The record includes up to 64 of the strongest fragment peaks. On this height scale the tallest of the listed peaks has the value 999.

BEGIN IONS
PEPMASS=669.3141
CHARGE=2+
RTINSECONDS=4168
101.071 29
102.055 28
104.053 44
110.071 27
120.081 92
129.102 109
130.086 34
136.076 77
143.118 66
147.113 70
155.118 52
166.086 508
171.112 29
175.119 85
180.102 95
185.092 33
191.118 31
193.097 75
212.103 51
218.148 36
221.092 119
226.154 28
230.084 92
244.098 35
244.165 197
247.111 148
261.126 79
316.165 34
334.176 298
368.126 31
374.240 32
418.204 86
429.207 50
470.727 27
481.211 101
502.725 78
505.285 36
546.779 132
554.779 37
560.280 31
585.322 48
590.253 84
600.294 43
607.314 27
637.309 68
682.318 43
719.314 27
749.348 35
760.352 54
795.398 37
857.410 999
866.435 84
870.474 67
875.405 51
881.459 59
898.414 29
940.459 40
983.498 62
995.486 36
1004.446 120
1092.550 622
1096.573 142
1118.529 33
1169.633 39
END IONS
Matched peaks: [(104.053, "Imm-M"), (136.076, "Imm-Y"), (175.119, "y1"), (193.097, "a2"), (221.092, "b2"), (316.165, "b3-H2O"), (334.176, "b3"), (418.204, "y4"), (429.207, "y9 2+"), (470.727, "y10-CH4SO 2+"), (481.211, "b4"), (502.725, "y10 2+"), (590.253, "y6"), (637.309, "precursor-CH4SO 2+"), (760.352, "y8"), (857.410, "y9"), (1004.446, "y10")]
Possible sequences:
1) GYIM[Oxidation]PGLGDAGDR | high, 99%
Modified residues: oxidation on M4 | Calculated mass: 1336.6082 Da | Error: +4.1 ppm | Share of listed intensity explained: 39% | Source protein: Uracil phosphoribosyltransferase (upp, Q1MMV8) | Species: Rhizobium johnstonii | Neutral mass: 1336.614 Da | Residues whose order the peaks leave open: G1-Y2, G6-L7, G8-D9, A10-D12

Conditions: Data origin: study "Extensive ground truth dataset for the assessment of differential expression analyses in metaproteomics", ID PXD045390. Proteins were proteolysed with trypsin. MS/MS on Orbitrap Exploris 480, fragmentation by HCD.